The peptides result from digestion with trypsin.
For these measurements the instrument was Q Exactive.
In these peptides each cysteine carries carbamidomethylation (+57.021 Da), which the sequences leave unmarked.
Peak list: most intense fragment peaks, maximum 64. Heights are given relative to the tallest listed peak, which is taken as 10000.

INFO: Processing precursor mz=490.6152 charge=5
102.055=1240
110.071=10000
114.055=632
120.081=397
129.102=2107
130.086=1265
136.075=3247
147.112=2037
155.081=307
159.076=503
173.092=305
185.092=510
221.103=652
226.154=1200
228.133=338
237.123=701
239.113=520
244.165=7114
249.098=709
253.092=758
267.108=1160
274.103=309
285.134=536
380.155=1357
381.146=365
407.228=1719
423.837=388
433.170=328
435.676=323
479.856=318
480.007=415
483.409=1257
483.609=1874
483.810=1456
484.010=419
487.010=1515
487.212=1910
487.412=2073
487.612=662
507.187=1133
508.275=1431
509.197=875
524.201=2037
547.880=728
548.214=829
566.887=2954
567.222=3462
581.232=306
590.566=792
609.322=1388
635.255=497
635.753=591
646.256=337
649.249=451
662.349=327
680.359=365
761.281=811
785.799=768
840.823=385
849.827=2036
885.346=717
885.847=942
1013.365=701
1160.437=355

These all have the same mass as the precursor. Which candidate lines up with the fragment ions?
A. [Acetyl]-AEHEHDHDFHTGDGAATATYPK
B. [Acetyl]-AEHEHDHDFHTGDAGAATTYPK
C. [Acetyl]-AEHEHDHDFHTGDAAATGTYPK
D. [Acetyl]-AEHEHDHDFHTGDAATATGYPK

Best fit: B
Matches (b and y ions) = 22 for A, 24 for B, 18 for C and 17 for D.

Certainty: 0.99
Peak identities: E immonium at 102.055, H immonium at 110.071, b1+ at 114.055, F immonium at 120.081, y1-H2O+ at 129.102, y1-NH3+ at 130.086, Y immonium at 136.075, y1+ at 147.112, int. AT-H2O at 155.081, int. TG at 159.076, int. AT at 173.092, int. HT-H2O at 221.103, y2-H2O+ at 226.154, int. HT at 239.113, y2+ at 244.165, int. EH-H2O at 249.098, int. HD at 253.092, int. EH at 267.108, int. TGD at 274.103, int. FH at 285.134, b3+ at 380.155, b6++ at 381.146, y3+ at 407.228, b10+++ at 433.170, precursor-H2O^5 at 487.010, precursor-NH3^5 at 487.212, precursor-NH3^5 13C at 487.412, precursor-NH3^5 13C2 at 487.612, b8++ at 507.187, y4+ at 508.275, b4+ at 509.197, b13+++ at 524.201, b14+++ at 547.880, b14+++ 13C at 548.214, b15+++ at 566.887, b15+++ 13C at 567.222, b16+++ at 590.566, y5+ at 609.322, b5+ at 646.256, b10++ at 649.249, y6-H2O+ at 662.349, y6+ at 680.359, b6+ at 761.281, b13++ at 785.799, b15-H2O++ at 840.823, b15++ at 849.827, b16++ at 885.346, b16++ 13C at 885.847, b8+ at 1013.365, b9+ at 1160.437